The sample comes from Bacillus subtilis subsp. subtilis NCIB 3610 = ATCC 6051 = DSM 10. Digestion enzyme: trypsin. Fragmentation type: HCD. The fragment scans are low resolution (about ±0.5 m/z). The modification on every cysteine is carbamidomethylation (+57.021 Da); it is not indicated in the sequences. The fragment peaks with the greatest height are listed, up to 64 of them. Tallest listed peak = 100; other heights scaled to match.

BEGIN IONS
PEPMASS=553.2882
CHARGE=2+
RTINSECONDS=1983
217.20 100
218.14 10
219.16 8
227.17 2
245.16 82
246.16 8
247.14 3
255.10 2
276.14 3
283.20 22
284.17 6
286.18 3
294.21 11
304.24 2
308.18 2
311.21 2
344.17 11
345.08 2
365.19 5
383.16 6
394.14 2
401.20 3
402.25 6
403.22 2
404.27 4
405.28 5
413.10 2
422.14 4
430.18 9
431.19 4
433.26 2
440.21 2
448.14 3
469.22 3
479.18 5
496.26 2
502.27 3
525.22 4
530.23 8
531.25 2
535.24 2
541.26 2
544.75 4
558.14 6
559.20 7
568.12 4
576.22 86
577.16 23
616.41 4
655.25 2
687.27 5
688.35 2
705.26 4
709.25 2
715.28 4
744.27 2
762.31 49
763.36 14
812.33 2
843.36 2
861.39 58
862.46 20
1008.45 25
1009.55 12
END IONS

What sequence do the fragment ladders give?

Precursor record: m/z 553.2882 | charge 2+ | neutral mass 1104.562 Da.

The y ions, taken from the C-terminus, build up from water plus a proton (19.018):
y2 294.21: +275.19 = possibly C(+57.02) + D, or F + K/Q, or K/Q + M(+15.99)
y4 479.18: +184.97 = possibly A + N, or G + K/Q
y5 576.22: +97.04 = P
y6 705.26: +129.04 = E
y7 762.31: +57.05 = G
y8 861.39: +99.08 = V
y9 1008.45: +147.06 = F
MH+ - last y ion: 97.12 = P

b fragments, read from the N-terminus, starting with one proton (1.007):
b2 245.16: +244.15 = possibly D + E, or F + P, or L/I + M, or M(+15.99) + P
b3 344.17: +99.01 = V
b4 401.20: +57.03 = G
b5 530.23: +129.03 = E
b ion 812.33: +282.10 = a gap, left open
From the last b ion to the whole peptide (MH+, less water): 275.23 = possibly C(+57.02) + D, or F + K/Q, or K/Q + M(+15.99)

These steps get as far as PFVGEP[gap 184.97][gap 275.19], leaving the gaps open.

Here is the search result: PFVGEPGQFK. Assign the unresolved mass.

184.97 Da is GQ, whose residues add up to 185.080.
275.19 Da is FK, whose residues add up to 275.163.
Total: 1104.560 Da calculated, 1104.562 Da from the precursor.

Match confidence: firm
Annotation:
294.21	y2+
479.18	y4+
576.22	y5+
705.26	y6+
762.31	y7+
861.39	y8+
1008.45	y9+
245.16	b2+
344.17	b3+
401.20	b4+
530.23	b5+
812.33	b8+
276.14	y2-H2O+
404.27	y3-H2O+
559.20	y5-NH3+
687.27	y6-H2O+
843.36	y8-H2O+
383.16	b4-H2O+
217.20	a2+
502.27	a5+
531.25	b5+ 13C
577.16	y5+ 13C
763.36	y7+ 13C
862.46	y8+ 13C
1009.55	y9+ 13C